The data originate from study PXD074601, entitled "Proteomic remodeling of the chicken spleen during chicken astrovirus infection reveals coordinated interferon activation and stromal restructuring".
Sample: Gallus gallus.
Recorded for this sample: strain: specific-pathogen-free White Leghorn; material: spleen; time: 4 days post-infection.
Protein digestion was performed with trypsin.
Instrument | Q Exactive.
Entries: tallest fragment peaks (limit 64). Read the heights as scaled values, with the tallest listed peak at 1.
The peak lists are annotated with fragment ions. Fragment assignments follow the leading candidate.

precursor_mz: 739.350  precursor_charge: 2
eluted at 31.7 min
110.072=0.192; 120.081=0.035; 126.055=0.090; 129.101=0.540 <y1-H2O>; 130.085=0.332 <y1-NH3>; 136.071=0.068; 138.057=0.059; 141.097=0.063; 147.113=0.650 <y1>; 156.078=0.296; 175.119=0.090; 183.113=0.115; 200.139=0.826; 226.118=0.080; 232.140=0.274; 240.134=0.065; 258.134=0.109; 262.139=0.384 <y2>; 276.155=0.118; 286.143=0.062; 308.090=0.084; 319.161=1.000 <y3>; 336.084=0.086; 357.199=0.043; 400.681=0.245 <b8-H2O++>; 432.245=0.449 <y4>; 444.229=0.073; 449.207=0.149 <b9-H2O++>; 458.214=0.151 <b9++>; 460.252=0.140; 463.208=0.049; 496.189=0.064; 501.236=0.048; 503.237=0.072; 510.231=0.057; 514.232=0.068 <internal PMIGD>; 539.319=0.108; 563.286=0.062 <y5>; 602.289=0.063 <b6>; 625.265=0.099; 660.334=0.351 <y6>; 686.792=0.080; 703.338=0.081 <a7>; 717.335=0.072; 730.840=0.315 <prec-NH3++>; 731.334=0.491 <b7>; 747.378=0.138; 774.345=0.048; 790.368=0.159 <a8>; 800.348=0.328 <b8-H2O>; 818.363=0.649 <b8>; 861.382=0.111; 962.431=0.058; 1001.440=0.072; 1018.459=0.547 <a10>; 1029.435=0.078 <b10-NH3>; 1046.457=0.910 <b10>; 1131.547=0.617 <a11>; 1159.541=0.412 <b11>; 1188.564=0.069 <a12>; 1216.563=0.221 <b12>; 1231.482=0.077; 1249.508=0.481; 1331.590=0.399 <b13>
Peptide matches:
1) REGTGTESPMIGDK	99%
Theoretical neutral mass: 1476.6879 Da
Bonds covered: 8 of 13
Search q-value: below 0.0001
Precursor neutral mass: 1476.685 Da